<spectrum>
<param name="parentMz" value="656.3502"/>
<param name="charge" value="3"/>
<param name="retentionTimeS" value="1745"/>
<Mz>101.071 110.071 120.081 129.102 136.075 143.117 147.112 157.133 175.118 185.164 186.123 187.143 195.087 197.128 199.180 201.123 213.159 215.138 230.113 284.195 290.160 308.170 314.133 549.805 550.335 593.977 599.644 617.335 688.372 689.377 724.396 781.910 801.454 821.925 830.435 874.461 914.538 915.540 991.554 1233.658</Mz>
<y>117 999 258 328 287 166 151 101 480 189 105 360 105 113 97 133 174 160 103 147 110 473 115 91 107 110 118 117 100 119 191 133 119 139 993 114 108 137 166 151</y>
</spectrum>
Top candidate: LGHPDTLNQGEFK(+14.02)ELVR - speculative, 20% or LGHPDTLNQGE(+14.02)FKELVR - speculative, 10% or LGHPDTLNQGEFKE(+14.02)LVR - speculative, 10%
Same sequence; the site is what is uncertain.
Observed mass: 1966.029 Da
Explained peaks for the first candidate: 175.118: y1; 991.554: y8; 1233.658: y10; 617.335: y10^2+; 724.396: y12^2+; 781.910: y13^2+; 830.435: y14^2+; 599.644: y15^3+; 308.170: b3; 821.925: y14-NH3^2+; 290.160: b3-H2O; 143.117: a2; 185.164: int(LV-CO); 187.143: int(TL-CO); 195.087: int(GH); 197.128: int(TL-H2O); 213.159: int(LV); 215.138: int(TL); 314.133: int(PDT); 101.071: imm(Q); 110.071: imm(H); 120.081: imm(F)

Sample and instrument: Recorded for this sample: organism: Homo sapiens; material: ancient dental calculus; protein fraction: insoluble (GuHCl). Protease used: trypsin.